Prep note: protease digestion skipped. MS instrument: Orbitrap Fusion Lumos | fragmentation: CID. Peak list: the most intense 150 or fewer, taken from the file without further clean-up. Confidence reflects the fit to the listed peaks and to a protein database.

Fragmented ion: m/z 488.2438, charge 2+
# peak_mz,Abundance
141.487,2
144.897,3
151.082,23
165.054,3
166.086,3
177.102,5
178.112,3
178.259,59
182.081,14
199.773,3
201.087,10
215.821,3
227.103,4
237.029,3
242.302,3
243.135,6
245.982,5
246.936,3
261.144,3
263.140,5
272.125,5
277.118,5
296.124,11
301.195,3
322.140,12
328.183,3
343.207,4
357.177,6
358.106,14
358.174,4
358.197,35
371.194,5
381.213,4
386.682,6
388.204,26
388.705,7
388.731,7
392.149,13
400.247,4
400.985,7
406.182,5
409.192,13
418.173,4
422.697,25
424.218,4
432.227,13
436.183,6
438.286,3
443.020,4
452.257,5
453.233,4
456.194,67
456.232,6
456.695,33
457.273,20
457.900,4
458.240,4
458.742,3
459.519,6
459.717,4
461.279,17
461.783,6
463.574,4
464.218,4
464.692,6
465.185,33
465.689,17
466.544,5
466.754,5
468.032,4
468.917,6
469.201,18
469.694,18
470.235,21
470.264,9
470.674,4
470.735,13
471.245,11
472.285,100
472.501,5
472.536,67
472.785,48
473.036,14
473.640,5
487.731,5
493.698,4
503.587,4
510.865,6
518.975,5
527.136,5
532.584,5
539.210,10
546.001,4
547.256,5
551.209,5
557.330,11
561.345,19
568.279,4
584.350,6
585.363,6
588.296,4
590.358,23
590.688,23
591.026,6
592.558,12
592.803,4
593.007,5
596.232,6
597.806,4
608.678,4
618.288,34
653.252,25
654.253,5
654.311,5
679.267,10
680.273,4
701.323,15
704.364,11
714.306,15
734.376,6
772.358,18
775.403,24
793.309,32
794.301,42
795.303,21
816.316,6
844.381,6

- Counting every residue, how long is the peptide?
  The peptide is 9 residues long.

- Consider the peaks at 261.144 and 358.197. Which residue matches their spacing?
  The residue matching the gap of 97.053 is proline (P), residue mass 97.053.

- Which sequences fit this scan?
  AEAM(ox)KAPEL [98%]

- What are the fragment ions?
  261.144	y2
358.197	y3
557.330	y5
704.364	y6
775.403	y7
388.204	y7^2
201.087	b2
272.125	b3
547.256	b5
618.288	b6
358.174	b7^2
844.381	b8
422.697	b8^2
243.135	y2-H2O
388.705	y7^2 13C

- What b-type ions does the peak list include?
  b2, b3, b5, b6, b7 and b8.

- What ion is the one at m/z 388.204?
  For m/z 388.204, the assignment is y7^2: the last 7 residues (AMKAPEL), charge 2+.

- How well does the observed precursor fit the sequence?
  The calculated m/z equals 488.2444; accordingly, the error equals -1.3 ppm.